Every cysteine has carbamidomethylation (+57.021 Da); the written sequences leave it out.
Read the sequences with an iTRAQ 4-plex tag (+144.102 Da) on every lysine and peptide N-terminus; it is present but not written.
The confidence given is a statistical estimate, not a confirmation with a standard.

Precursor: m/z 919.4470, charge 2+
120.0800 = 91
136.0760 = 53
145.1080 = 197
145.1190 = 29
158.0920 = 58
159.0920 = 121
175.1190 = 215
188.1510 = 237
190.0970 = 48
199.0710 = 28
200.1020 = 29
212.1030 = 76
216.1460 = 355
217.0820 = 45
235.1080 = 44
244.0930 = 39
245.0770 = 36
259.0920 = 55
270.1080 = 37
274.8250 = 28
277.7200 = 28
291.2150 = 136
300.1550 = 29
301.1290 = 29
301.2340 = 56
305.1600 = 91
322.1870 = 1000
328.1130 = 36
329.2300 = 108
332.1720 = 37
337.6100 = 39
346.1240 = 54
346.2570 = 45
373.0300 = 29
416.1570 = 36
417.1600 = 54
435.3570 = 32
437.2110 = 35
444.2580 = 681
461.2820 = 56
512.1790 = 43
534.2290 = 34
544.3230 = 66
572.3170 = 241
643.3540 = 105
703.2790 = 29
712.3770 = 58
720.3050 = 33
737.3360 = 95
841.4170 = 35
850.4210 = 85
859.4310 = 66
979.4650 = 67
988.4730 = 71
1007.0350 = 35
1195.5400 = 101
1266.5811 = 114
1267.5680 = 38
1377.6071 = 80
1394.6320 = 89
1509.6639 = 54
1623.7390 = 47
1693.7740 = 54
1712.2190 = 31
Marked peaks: 120.0800 [Imm-F], 145.1080 [intact tag], 158.0920 [y1-NH3], 159.0920 [Imm-W], 175.1190 [y1], 188.1510 [a1], 199.0710 [int(SE-H2O)], 200.1020 [int(QA)], 216.1460 [b1], 217.0820 [int(SE)], 244.0930 [int(DQ)], 259.0920 [int(EE)], 301.1290 [int(WN)], 301.2340 [a2], 305.1600 [y2-NH3], 322.1870 [y2], 328.1130 [int(SEE-H2O)], 329.2300 [b2], 346.1240 [int(SEE)], 416.1570 [int(WND)], 417.1600 [int(ASEE)], 437.2110 [y3], 444.2580 [b3], 534.2290 [y4-NH3], 544.3230 [a4], 572.3170 [b4], 643.3540 [b5], 712.3770 [b6-H2O], 720.3050 [y5-NH3], 737.3360 [y5], 841.4170 [b7-H2O], 850.4210 [y6], 859.4310 [b7], 979.4650 [y7], 988.4730 [b8], 1195.5400 [y9], 1266.5811 [y10], 1377.6071 [y11-NH3], 1394.6320 [y11], 1509.6639 [y12]
ID: ALDQASEEIWNDFR
Chance of being right: 0.99
Modified residues: only the fixed ones
Chemical formula: C78[13C]3H120N21[15N]O27
Monoisotopic mass: 1836.8764 Da
Precursor mass error: +1.6 ppm
Share of listed intensity explained: 83%
Bond coverage: 11 of 13
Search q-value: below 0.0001
Observed mass: 1836.879 Da
Order not shown by the fragments: S6-E7, W10-N11

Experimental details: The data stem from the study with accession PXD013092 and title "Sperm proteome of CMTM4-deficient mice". The biological source of the sample is Mus musculus. Sample details: material: sperm; itraq mix: Cmtm4 knockout and wild type. The enzyme used for digestion was trypsin. The mass spectrometer was Q Exactive.